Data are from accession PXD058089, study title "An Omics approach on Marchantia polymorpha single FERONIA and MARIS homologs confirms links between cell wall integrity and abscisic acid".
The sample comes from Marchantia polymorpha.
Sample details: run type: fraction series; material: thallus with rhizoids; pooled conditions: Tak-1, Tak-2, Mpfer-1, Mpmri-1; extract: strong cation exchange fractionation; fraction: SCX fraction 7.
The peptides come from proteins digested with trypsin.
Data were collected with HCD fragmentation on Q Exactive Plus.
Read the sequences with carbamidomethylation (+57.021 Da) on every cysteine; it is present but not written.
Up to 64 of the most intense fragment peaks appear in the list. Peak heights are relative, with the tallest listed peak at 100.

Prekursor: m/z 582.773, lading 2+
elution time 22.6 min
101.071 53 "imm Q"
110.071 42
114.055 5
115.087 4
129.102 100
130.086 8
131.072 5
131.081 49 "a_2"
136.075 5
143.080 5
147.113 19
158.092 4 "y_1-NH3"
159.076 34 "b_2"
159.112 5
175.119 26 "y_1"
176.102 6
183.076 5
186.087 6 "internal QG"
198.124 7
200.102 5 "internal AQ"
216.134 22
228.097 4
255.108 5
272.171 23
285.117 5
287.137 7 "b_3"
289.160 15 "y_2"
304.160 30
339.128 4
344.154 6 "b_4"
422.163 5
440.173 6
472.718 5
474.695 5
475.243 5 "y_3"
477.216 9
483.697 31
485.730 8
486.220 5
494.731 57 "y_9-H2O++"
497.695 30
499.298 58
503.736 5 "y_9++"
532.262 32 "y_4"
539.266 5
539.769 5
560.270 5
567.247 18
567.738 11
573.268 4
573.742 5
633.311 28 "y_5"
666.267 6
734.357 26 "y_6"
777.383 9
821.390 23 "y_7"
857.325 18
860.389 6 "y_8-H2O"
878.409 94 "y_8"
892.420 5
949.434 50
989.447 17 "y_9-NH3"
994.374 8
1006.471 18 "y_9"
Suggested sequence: SAQGSTTGWNR, probability 99%
Bond coverage: 9 of 10; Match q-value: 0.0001; From protein: Endonuclease I (AXG93_3582s1100, A0A176W0V0); Position in protein: 272-282
Probably co-isolated: SKGDYDPNIR (2+), giving 216.134: b_2, 499.298: y_4, 777.383: y_6, 892.420: y_7, 949.434: y_8